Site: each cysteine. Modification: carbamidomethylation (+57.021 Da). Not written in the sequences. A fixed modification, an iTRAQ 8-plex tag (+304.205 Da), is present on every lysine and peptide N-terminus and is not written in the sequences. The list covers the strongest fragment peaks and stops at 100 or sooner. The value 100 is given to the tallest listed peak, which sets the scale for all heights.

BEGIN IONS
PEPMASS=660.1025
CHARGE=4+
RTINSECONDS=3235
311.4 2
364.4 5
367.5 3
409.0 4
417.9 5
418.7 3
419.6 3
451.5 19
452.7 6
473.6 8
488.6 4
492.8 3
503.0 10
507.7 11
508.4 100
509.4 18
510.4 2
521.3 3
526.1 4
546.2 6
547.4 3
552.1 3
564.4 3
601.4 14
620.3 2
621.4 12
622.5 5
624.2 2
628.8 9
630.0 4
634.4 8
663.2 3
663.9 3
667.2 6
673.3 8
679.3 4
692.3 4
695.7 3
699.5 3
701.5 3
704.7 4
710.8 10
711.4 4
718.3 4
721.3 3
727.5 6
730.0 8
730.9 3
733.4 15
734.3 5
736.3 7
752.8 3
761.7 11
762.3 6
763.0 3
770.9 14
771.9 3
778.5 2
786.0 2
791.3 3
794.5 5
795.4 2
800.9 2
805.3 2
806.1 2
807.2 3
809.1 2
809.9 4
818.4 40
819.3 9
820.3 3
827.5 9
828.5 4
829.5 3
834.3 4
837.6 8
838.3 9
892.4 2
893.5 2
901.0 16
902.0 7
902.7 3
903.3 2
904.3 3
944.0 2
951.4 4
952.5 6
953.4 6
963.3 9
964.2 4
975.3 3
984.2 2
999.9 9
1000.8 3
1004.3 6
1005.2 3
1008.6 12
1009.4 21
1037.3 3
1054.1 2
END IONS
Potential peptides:
1. SELVTESQM(ox)QSIFTDIGK (0.99)
Chemical formula: C100[13C]14H189N27[15N]2O39S | Matched intensity: 46% | Cleavages seen: 10 of 17 | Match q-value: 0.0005 | Neutral mass: 2636.381 Da | Order not shown by the fragments: S1-E2, T5-E6, S7-S11, T14-D15
Interpreted peaks: 451.5 is y(1), 508.4 is y(2), 509.4 is y(2) isotope, 521.3 is b(2), 621.4 is y(3), 622.5 is y(3) isotope, 634.4 is b(3), 733.4 is b(4), 734.3 is b(4) isotope, 770.9 is b(11)(2+), 818.4 is b(12)-18(2+), 827.5 is b(12)(2+), 837.6 is y(5), 838.3 is y(12)(2+), 901.0 is b(13)(2+), 999.9 is b(15)-18(2+), 1009.4 is b(15)(2+)

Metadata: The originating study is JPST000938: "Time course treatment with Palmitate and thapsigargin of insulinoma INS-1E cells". In terms of species, the sample is from Rattus rattus. The sample: material: INS-1E insulinoma cells; strain: INS-1E. Protein cleavage by trypsin. Instrument: LTQ Orbitrap Velos; fragmentation: CID. Fragments were measured at unit resolution, so match them within 0.5 m/z.